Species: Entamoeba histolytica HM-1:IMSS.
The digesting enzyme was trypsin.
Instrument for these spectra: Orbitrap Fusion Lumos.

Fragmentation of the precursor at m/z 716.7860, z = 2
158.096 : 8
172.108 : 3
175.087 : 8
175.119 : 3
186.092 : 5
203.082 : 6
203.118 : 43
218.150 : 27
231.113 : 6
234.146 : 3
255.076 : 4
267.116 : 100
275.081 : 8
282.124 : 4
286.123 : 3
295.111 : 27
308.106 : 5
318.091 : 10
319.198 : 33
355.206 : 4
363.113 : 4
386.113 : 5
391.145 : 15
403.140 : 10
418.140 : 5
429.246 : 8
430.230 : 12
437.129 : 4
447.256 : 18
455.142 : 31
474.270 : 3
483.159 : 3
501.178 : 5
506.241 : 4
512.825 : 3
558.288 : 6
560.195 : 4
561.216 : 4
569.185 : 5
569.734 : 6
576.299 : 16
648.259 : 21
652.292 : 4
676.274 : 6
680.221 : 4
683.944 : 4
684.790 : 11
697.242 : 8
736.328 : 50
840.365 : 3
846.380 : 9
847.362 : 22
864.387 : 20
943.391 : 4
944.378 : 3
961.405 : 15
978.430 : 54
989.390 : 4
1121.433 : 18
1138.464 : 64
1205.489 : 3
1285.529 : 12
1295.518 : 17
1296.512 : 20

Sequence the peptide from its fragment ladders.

For the precursor at m/z 716.7860 in charge state 2+, the neutral mass is 1431.557 Da.

y ladder (C-terminus first), start = water + proton (19.018):
y2 218.150: +199.132 = a mass that would fit A + K
y3 319.198: +101.048 = T
y4 447.256: +128.058 = Q
y5 576.299: +129.043 = E
y6 736.328: +160.029 = C(+57.02)
y7 864.387: +128.059 = Q
y8 978.430: +114.043 = N
y9 1138.464: +160.034 = C(+57.02)
y10 1285.529: +147.065 = F
Subtracting the last y ion from MH+: 147.04 = M(+15.99)

b series | from N-terminus | start H+ (1.007):
b2 295.111: +294.104 = a mass that would fit F + M(+15.99), or M + Y
b3 455.142: +160.031 = C(+57.02)
b4 569.185: +114.043 = N
b5 697.242: +128.057 = Q

What the steps support is M(ox)FC(cam)NQC(cam)EQT<gap 199.132>; they leave the rest open.

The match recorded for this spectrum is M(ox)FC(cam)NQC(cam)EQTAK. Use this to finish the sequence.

AK accounts for the 199.132 gap (calc. 199.132).
Its calculated mass is 1431.558 Da, and the precursor gives 1431.557.

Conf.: 99%
What each peak is: 218.150 y2; 231.113 b2-CH4SO; 267.116 a2; 275.081 int C(cam)N; 295.111 b2; 308.106 int FC(cam); 319.198 y3; 391.145 b3-CH4SO; 403.140 int C(cam)NQ; 418.140 int QC(cam)E; 429.246 y4-H2O; 430.230 y4-NH3; 437.129 b3-H2O; 447.256 y4; 455.142 b3; 558.288 y5-H2O; 561.216 y9-NH3 2+; 569.185 b4; 569.734 y9 2+; 576.299 y5; 680.221 b5-NH3; 684.790 parent-CH4SO 2+; 697.242 b5; 736.328 y6; 846.380 y7-H2O; 847.362 y7-NH3; 864.387 y7; 961.405 y8-NH3; 978.430 y8; 1121.433 y9-NH3; 1138.464 y9; 1285.529 y10